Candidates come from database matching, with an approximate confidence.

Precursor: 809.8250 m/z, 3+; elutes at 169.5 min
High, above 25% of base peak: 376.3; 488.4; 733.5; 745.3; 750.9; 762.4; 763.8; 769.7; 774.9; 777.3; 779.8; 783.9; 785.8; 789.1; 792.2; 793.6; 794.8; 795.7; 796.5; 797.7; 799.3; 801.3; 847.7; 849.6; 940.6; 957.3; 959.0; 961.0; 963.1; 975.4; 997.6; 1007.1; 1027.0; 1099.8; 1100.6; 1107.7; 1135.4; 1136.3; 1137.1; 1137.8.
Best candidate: [+229.1629]-WFTETSIILFLNK[+229.1629]K[+229.1629] (prob. 99%)
Formula: C109[13C]12H190N21[15N]3O27
Error: -0.6 ppm
Share of listed intensity explained: 20%
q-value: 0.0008
Protein match: Guanine nucleotide-binding protein G(i) subunit alpha-3 (GNAI3, P08754)
Order not fixed by the main ion series: F2-E4, T5-L9, F10-L11
Peak labels:
376.3,y1
733.5,y2
793.6,b4
847.7,y3
1007.1,y13^2+
1027.0,b13^2+
1107.7,y5

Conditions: Sample origin: Homo sapiens. Experimental condition: material: cells; health: high grade serous ovarian cancer; extract: acetyl-lysine peptide enrichment (acetylome); multiplexed conditions: cell line pairs (platinum-sensitive and resistant), carboplatin 8 h, 24 h or vehicle, plus bridge channel. Cleaved with trypsin. These are CID spectra acquired on Orbitrap Fusion. Expect fragment mass errors of up to 0.5 m/z.